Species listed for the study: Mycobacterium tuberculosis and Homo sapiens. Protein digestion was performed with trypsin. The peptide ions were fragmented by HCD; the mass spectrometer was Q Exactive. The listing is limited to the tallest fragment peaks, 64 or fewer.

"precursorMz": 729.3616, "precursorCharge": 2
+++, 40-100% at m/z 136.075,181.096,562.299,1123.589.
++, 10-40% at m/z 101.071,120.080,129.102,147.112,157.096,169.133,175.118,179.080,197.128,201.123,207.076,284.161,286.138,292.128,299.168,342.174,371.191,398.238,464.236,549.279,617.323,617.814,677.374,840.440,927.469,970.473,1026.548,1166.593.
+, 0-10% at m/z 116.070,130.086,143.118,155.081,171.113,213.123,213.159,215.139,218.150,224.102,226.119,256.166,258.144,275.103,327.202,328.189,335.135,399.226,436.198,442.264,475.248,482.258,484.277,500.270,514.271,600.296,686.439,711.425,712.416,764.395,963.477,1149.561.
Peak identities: no assignments
Suggested sequence: no peptide assigned